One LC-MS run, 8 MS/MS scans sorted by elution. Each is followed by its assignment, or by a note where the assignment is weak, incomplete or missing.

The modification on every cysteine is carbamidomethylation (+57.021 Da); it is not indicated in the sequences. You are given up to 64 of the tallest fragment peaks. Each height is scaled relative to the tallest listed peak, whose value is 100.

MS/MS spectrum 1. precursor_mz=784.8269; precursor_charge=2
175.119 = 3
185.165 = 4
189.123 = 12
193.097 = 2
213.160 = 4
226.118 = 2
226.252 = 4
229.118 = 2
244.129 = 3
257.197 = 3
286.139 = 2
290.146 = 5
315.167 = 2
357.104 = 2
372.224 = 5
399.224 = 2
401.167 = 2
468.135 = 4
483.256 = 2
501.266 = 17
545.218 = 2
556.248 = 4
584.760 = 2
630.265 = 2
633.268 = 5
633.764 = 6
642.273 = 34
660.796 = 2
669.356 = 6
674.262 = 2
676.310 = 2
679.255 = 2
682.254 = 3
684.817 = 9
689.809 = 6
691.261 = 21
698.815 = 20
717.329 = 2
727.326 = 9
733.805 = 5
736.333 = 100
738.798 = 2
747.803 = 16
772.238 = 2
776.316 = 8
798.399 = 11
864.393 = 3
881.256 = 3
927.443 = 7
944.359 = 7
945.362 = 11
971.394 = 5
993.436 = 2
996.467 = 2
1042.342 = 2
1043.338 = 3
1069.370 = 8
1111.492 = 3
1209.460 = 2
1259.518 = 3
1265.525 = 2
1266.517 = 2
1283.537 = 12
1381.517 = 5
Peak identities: 175.119 -> y1+ +R | 290.146 -> y2+ +D | 1042.342 -> y8+ | 213.160 -> b2+ +VI | 399.224 -> b4+ +AD | 944.359 -> y8-H3PO4+ | 185.165 -> a2+ | 776.316 -> precursor-NH3++
Candidates, best first:
1) VIADKPS(+79.97)DEEDDR - 0.90
Mass error: -0.7 ppm | Observed mass: 1567.639 Da

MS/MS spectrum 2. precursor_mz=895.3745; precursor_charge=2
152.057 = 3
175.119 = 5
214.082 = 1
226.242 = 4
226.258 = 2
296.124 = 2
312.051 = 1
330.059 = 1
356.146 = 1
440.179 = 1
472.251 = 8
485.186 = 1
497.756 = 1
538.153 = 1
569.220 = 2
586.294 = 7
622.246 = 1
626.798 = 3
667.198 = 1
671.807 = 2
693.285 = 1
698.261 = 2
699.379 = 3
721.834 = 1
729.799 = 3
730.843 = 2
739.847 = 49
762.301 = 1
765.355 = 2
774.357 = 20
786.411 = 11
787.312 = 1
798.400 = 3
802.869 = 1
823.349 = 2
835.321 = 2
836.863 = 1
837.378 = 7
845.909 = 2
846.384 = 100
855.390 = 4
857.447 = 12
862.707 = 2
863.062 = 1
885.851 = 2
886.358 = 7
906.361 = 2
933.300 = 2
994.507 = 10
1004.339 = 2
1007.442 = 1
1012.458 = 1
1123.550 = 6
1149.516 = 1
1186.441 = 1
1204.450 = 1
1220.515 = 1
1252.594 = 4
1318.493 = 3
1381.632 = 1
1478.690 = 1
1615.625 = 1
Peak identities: 175.119 -> y1+ +R | 472.251 -> y4+ +PAE | 586.294 -> y5+ +N | 699.379 -> y6+ +I | 786.411 -> y7+ +S | 857.447 -> y8+ +A | 994.507 -> y9+ +H | 497.756 -> y9++ | 1123.550 -> y10+ +E | 1252.594 -> y11+ +E | 626.798 -> y11++ | 1381.632 -> y12+ +E | 1478.690 -> y13+ +P | 739.847 -> y13++ | 823.349 -> y14++ +S(+79.97) | 538.153 -> b5+ | 667.198 -> b6+ +E | 933.300 -> b8+ +EH | 1004.339 -> b9+ +A | 1204.450 -> b11+ +SI | 1318.493 -> b12+ +N | 1615.625 -> b15+ +PAE | 730.843 -> y13-H2O++ | 774.357 -> y14-H3PO4++ | 802.869 -> y15-H3PO4++ | 214.082 -> b3-H3PO4+ | 440.179 -> b5-H3PO4+ | 569.220 -> b6-H3PO4+ | 698.261 -> b7-H3PO4+ | 835.321 -> b8-H3PO4+ | 906.361 -> b9-H3PO4+ | 1186.441 -> b11-H2O+ | 1220.515 -> b12-H3PO4+ | 846.384 -> precursor-H3PO4++ | 356.146 -> internal PEE | 485.186 -> internal PEEE | 622.246 -> internal PEEEH | 693.285 -> internal PEEEHA
Candidates, best first:
1) SGS(+79.97)PEEEHASINPAER - 0.99
Mass error: +1.6 ppm | Observed mass: 1788.734 Da

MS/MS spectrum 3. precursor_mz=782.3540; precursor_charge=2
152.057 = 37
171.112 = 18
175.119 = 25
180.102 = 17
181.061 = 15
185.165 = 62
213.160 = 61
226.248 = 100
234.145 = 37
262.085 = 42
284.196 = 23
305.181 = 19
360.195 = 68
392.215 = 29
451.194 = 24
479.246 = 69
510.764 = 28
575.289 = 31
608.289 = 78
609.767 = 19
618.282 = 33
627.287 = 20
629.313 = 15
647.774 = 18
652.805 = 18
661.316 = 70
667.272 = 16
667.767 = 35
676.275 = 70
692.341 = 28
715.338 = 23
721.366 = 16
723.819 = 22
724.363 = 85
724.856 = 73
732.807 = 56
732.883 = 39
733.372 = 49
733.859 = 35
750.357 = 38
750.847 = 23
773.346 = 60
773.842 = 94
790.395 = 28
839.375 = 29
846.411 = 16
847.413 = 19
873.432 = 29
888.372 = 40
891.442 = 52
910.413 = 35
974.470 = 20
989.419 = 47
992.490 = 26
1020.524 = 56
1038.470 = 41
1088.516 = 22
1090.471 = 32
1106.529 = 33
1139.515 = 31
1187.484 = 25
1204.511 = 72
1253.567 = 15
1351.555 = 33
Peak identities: 234.145 -> y2+ +SK | 305.181 -> y3+ +A | 392.215 -> y4+ +S | 479.246 -> y5+ +S | 608.289 -> y6+ +E | 721.366 -> y7+ +I | 888.372 -> y8+ +S(+79.97) | 989.419 -> y9+ +T | 1090.471 -> y10+ +T | 1204.511 -> y11+ +N | 1351.555 -> y12+ +M(+15.99) | 676.275 -> y12++ | 213.160 -> b2+ +VL | 360.195 -> b3+ +M(+15.99) | 575.289 -> b5+ +NT | 790.395 -> y8-H3PO4+ | 891.442 -> y9-H3PO4+ | 992.490 -> y10-H3PO4+ | 1106.529 -> y11-H3PO4+ | 1187.484 -> y11-NH3+ | 1253.567 -> y12-H3PO4+ | 627.287 -> y12-H3PO4++ | 667.272 -> y12-H2O++ | 667.767 -> y12-NH3++ | 723.819 -> y13-H2O++ | 185.165 -> a2+ | 733.372 -> precursor-H3PO4++ | 750.357 -> precursor-CH4SO++ | 773.346 -> precursor-H2O++ | 773.842 -> precursor-NH3++ | 262.085 -> internal M(+15.99)N
Candidates, best first:
1) VLM(+15.99)NTTS(+79.97)IESSASK - 0.98
Mass error: +2.3 ppm | Observed mass: 1562.693 Da

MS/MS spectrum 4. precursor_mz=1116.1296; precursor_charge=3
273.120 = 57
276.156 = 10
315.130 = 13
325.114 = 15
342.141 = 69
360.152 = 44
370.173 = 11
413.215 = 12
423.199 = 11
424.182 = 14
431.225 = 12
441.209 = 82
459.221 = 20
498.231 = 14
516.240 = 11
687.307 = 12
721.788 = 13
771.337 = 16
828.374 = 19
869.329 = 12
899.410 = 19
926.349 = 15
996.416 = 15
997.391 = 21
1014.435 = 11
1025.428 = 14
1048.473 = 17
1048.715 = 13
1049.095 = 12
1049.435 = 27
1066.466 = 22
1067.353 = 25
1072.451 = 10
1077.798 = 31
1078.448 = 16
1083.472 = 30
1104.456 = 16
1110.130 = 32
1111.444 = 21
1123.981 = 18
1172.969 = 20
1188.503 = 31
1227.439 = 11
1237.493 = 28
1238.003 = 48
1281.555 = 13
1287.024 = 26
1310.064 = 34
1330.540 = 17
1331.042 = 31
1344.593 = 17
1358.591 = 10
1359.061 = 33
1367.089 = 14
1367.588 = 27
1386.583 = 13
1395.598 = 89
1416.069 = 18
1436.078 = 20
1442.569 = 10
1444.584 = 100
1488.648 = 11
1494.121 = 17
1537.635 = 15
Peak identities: 276.156 -> y2+ +EK | 869.329 -> y7+ | 926.349 -> y8+ +G | 997.391 -> y9+ +A | 1227.439 -> y11+ +DD | 1442.569 -> y13+ +SK | 721.788 -> y13++ | 1172.969 -> y22++ | 1237.493 -> y23++ +E | 1287.024 -> y24++ +V | 1330.540 -> y25++ +S | 1359.061 -> y26++ +G | 1416.069 -> y27++ +N | 1444.584 -> y28++ +G | 1494.121 -> y29++ +V | 1537.635 -> y30++ +S | 1025.428 -> y30+++ | 273.120 -> b3+ +SNA | 360.152 -> b4+ +S | 459.221 -> b5+ +V | 516.240 -> b6+ +G | 687.307 -> b8+ +NG | 1188.503 -> b13+ | 828.374 -> y8-H3PO4+ | 899.410 -> y9-H3PO4+ | 1014.435 -> y10-H3PO4+ | 1344.593 -> y13-H3PO4+ | 1066.466 -> y21-H3PO4++ | 1123.981 -> y22-H3PO4++ | 1281.555 -> y25-H3PO4++ | 1310.064 -> y26-H3PO4++ | 1367.089 -> y27-H3PO4++ | 1395.598 -> y28-H3PO4++ | 1436.078 -> y28-NH3++ | 1488.648 -> y30-H3PO4++ | 342.141 -> b4-H2O+ | 441.209 -> b5-H2O+ | 498.231 -> b6-H2O+ | 1386.583 -> b15-NH3+ | 431.225 -> a5+ | 1083.472 -> precursor-H3PO4+++ | 1110.130 -> precursor-H2O+++ | 1238.003 -> y23++ 13C | 1331.042 -> y25++ 13C | 1367.588 -> y27-H3PO4++ 13C
Candidates, best first:
1) SNASVGNGSVEDANTDASEVSKDDAGPAS(+79.97)EEEK - 0.99
Mass error: +0.8 ppm | From protein: WPP domain-containing protein 2 (WPP2, Q9C500) | Residues: 145-177 | Observed mass: 3345.367 Da

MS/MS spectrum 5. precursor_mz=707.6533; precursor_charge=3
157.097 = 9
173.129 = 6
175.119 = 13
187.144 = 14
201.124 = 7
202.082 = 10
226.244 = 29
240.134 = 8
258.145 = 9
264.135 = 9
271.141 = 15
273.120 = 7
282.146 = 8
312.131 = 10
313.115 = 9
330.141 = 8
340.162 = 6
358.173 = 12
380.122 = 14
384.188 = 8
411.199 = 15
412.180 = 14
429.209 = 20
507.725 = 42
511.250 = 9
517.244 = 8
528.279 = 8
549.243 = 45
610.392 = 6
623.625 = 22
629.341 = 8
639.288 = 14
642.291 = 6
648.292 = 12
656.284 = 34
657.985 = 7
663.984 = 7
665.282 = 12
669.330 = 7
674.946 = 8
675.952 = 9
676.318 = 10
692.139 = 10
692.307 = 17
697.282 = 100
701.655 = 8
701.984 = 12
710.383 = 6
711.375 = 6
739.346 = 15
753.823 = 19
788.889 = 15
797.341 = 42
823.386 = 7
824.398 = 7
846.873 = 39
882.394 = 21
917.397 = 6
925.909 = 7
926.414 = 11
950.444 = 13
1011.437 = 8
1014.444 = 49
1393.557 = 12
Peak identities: 175.119 -> y1+ +R | 917.397 -> y8+ | 1014.444 -> y9+ +P | 507.725 -> y9++ | 1393.557 -> y12+ +PTT(+79.97) | 697.282 -> y12++ | 753.823 -> y13++ +L | 797.341 -> y14++ +S | 846.873 -> y15++ +V | 882.394 -> y16++ +A | 925.909 -> y17++ +S | 1011.437 -> y19++ +GN | 157.097 -> b2+ +VG | 271.141 -> b3+ +N | 358.173 -> b4+ +S | 429.209 -> b5+ +A | 528.279 -> b6+ +V | 739.346 -> y6-CH4SO+ | 950.444 -> y9-CH4SO+ | 549.243 -> y10-H3PO4++ | 648.292 -> y12-H3PO4++ | 665.282 -> y12-CH4SO++ | 340.162 -> b4-H2O+ | 411.199 -> b5-H2O+ | 412.180 -> b5-NH3+ | 511.250 -> b6-NH3+ | 710.383 -> b8-H2O+ | 711.375 -> b8-NH3+ | 701.655 -> precursor-H2O+++ | 701.984 -> precursor-NH3+++ | 173.129 -> internal SL-CO | 201.124 -> internal SL | 202.082 -> internal NS | 240.134 -> internal SAV-H2O | 258.145 -> internal SAV | 273.120 -> internal NSA | 330.141 -> internal GNSA | 380.122 -> internal PTT(+79.97) | 926.414 -> y17++ 13C
Candidates, best first:
1) VGNSAVSLPTT(+79.97)PGGNEM(+15.99)THR - 0.95
2) VGNSAVSLPT(+79.97)TPGGNEM(+15.99)THR - 0.05
The peaks do not settle the modification site.
Mass error: +1.1 ppm | Observed mass: 2119.938 Da

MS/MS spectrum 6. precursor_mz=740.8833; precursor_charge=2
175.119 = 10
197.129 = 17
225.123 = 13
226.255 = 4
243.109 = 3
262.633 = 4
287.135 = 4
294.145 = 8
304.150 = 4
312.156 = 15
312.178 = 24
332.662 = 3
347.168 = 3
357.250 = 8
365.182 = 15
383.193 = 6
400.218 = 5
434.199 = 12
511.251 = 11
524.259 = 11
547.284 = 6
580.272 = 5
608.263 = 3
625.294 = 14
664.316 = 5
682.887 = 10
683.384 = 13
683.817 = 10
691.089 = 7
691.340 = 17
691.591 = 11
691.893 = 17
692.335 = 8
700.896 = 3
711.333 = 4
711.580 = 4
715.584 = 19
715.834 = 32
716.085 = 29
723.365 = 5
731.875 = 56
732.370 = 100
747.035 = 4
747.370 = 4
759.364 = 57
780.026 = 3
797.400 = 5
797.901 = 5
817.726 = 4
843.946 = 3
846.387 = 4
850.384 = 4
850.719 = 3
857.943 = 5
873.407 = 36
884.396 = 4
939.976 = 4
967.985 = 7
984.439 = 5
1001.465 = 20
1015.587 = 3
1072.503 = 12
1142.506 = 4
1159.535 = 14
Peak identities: 357.250 -> y3+ +PLK | 511.251 -> y9-NH3++ | 691.893 -> precursor-H3PO4++ | 731.875 -> precursor-H2O++ | 732.370 -> precursor-NH3++
Candidates, best first:
1) QRTGLSNLSS(+79.97)PLK - 0.15
2) QRTGLS(+79.97)NLSSPLK - 0.10
3) QRTGLSNLS(+79.97)SPLK - 0.10
4) QRT(+79.97)GLSNLSSPLK - 0.10
The peaks do not settle the modification site.
Observed mass: 1479.752 Da

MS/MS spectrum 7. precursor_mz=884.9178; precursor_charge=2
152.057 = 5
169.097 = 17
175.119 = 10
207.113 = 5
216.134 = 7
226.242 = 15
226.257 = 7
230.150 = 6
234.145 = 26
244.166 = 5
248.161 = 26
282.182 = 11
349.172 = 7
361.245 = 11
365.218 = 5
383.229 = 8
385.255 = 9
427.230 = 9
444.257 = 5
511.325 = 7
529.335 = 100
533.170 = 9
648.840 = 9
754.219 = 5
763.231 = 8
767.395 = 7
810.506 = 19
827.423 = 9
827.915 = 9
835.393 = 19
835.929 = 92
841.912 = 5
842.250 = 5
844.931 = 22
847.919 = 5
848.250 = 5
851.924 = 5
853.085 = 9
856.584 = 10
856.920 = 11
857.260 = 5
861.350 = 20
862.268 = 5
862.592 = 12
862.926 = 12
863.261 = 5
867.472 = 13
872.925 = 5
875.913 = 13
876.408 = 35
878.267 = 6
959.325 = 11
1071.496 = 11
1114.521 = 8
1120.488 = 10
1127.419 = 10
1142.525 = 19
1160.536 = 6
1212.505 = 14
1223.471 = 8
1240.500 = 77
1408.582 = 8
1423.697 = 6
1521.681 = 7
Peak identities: 248.161 -> y2+ +TK | 361.245 -> y3+ +L | 529.335 -> y5+ +PA | 810.506 -> y8+ +PAI | 648.840 -> y11++ +YRS(+79.97) | 959.325 -> b7+ | 1127.419 -> b9+ +PA | 1240.500 -> b10+ +I | 1408.582 -> b12+ +PA | 1521.681 -> b13+ +L | 230.150 -> y2-H2O+ | 511.325 -> y5-H2O+ | 861.350 -> b7-H3PO4+ | 1142.525 -> b10-H3PO4+ | 1223.471 -> b10-NH3+ | 1423.697 -> b13-H3PO4+ | 1212.505 -> a10+ | 835.929 -> precursor-H3PO4++ | 875.913 -> precursor-H2O++ | 876.408 -> precursor-NH3++ | 169.097 -> internal PA | 282.182 -> internal PAI | 383.229 -> internal PALT
Candidates, best first:
1) NNEDYRS(+79.97)PAIPALTK - 0.90
Mass error: +1.0 ppm | Observed mass: 1767.821 Da

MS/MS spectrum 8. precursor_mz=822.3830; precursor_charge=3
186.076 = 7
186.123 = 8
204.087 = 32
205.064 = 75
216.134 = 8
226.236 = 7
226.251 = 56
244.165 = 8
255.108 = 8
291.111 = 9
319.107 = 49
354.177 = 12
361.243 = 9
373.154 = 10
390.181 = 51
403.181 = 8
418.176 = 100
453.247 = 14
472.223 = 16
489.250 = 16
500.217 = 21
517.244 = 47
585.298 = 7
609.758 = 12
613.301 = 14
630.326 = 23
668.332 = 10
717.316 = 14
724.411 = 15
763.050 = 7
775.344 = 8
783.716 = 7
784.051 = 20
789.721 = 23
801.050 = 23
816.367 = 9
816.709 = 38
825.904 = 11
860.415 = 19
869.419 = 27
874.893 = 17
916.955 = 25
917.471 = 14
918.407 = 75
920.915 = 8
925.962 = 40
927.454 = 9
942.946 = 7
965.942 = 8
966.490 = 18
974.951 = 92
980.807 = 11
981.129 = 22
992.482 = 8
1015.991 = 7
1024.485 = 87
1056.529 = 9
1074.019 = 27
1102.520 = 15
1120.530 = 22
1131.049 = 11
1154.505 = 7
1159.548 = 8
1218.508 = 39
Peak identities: 361.243 -> y3+ +TLK | 1218.508 -> y11+ | 609.758 -> y11++ | 717.316 -> y13++ +SK | 874.893 -> y16++ +SLD | 918.407 -> y17++ +S | 974.951 -> y18++ +I | 1024.485 -> y19++ +V | 1074.019 -> y20++ +V | 1131.049 -> y21++ +N | 1159.548 -> y22++ +G | 205.064 -> b2+ +M(+15.99)G | 319.107 -> b3+ +N | 418.176 -> b4+ +V | 517.244 -> b5+ +V | 630.326 -> b6+ +I | 917.471 -> b9+ +SSL | 1120.530 -> y11-H3PO4+ | 1154.505 -> y11-CH4SO+ | 668.332 -> y13-H3PO4++ | 825.904 -> y16-H3PO4++ | 869.419 -> y17-H3PO4++ | 925.962 -> y18-H3PO4++ | 942.946 -> y18-CH4SO++ | 965.942 -> y18-H2O++ | 992.482 -> y19-CH4SO++ | 255.108 -> b3-CH4SO+ | 354.177 -> b4-CH4SO+ | 453.247 -> b5-CH4SO+ | 500.217 -> b5-NH3+ | 613.301 -> b6-NH3+ | 291.111 -> a3+ | 390.181 -> a4+ | 489.250 -> a5+ | 789.721 -> precursor-H3PO4+++ | 801.050 -> precursor-CH4SO+++ | 816.709 -> precursor-NH3+++ | 216.134 -> internal SK | 403.181 -> internal SSLD
Candidates, best first:
1) M(+15.99)GNVVISSLDSKPGM(+15.99)SQS(+79.97)SSTLK - 0.35
2) M(+15.99)GNVVISSLDSKPGM(+15.99)SQSS(+79.97)STLK - 0.25
3) M(+15.99)GNVVISSLDSKPGM(+15.99)S(+79.97)QSSSTLK - 0.20
4) M(+15.99)GNVVISSLDSKPGM(+15.99)SQSSS(+79.97)TLK - 0.15
The peaks do not settle the modification site.
Observed mass: 2464.127 Da

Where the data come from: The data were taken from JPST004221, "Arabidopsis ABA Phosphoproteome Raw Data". The sample was obtained from Arabidopsis thaliana. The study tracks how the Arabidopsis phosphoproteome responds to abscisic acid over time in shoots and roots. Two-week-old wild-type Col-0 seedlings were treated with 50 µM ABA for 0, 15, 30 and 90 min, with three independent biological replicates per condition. Sample details: strain: Col-0; genotype: wild type; material: shoot; treatment: abscisic acid (ABA); dose: 50 µM; time: 90 min; extract: phosphopeptide enrichment (HAMMOC). The digestion used trypsin. These are HCD spectra acquired on Q Exactive.